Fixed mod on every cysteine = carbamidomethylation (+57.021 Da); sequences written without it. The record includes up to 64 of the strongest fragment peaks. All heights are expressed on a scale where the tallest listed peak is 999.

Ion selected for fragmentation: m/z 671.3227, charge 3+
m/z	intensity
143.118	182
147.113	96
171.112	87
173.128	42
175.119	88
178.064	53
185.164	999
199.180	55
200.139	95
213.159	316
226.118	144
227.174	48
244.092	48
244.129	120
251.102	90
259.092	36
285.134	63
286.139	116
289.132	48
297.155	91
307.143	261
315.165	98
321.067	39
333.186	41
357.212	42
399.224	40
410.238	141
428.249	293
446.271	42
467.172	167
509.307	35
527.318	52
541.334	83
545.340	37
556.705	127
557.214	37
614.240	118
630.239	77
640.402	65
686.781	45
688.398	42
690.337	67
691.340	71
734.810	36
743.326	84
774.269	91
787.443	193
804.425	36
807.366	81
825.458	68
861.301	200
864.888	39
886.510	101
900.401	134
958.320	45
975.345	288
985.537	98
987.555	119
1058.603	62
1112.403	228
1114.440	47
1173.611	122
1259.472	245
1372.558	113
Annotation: 147.113 -> y1, 307.143 -> y2, 467.172 -> y3, 614.240 -> y4, 774.269 -> y5, 861.301 -> y6, 975.345 -> y7, 1112.403 -> y8, 556.705 -> y8^2+, 1259.472 -> y9, 630.239 -> y9^2+, 1372.558 -> y10, 686.781 -> y10^2+, 743.326 -> y11^2+, 807.366 -> y12^2+, 864.888 -> y13^2+, 900.401 -> y14^2+, 213.159 -> b2, 399.224 -> b4, 527.318 -> b5, 640.402 -> b6, 289.132 -> y2-H2O, 958.320 -> y7-NH3, 734.810 -> y11-NH3^2+, 509.307 -> b5-H2O, 185.164 -> a2, 143.118 -> int(VA-CO), 171.112 -> int(VA), 199.180 -> int(LI-CO), 227.174 -> int(LI), 244.129 -> int(DK), 285.134 -> int(FH), 286.139 -> int(VAD), 315.165 -> int(ADK), 321.067 -> int(CC), 357.212 -> int(DKL), 428.249 -> int(ADKL)
Best candidate: LVADKLIFHNSCFCCK
Assignment confidence: 99%
Alternatives: none
Mods: only the fixed ones; Molecular formula: C88H138N24O24S3; Monoisotopic mass: 2010.9478 Da; Error: -0.8 ppm; Share of listed intensity explained: 71%; Protein: LIM domain-containing protein 2 (LIMD2, Q9BT23); Organism: Homo sapiens; Order not shown by the fragments: L1-V2

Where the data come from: The sample material stems from Homo sapiens. Sample conditions: clinical group: rheumatoid arthritis; material: CD8+ T cells; treatment: tocilizumab; time: 4 months; method: LC-MS/MS Q Exactive. Protein digestion was performed with trypsin. The spectra were recorded with HCD fragmentation.